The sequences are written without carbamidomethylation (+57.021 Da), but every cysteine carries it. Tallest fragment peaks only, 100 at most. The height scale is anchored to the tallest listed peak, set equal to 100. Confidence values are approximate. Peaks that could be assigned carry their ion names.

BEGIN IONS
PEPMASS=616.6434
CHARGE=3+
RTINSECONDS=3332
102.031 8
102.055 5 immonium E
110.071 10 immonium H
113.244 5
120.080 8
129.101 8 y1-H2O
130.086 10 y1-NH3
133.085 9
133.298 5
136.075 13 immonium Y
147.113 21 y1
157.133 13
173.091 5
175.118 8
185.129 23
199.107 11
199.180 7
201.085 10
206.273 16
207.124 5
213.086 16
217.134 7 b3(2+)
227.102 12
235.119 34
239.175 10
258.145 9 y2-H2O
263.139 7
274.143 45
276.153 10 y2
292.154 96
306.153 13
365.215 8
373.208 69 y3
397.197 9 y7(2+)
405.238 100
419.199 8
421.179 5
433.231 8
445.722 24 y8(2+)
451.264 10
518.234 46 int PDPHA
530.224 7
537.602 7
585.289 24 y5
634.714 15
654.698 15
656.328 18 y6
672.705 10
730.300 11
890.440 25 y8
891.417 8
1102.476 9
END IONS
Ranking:
#1 RYILAEPDPHAPDPEK - 0.90
PTMs: none
Theoretical neutral mass: 1846.9214 Da
Precursor error: -7.0 ppm
Intensity explained: 34%
Measured neutral mass: 1846.908 Da
Order not fixed by the main ion series: R1-I3, L4-D8, P12-D13

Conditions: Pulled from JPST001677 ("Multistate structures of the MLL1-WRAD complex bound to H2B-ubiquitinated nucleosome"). Source organism: Homo sapiens. The study models the human MLL1-WRAD methyltransferase complex (MLL1, WDR5, RbBp5, Ash2L, DPY-30) bound to nucleosomes carrying monoubiquitinated histone H2B, combining cryo-electron microscopy with crosslinking mass spectrometry. The crosslinking runs give distance restraints for parts of Ash2L and the DPY30 dimer that were not resolved in earlier structures. Experimental condition: material: reconstituted MLL1-WRAD complex bound to H2B-ubiquitinated nucleosome; treatment: BS3 crosslinking. Protease: trypsin. The instrument used was LTQ Orbitrap Elite.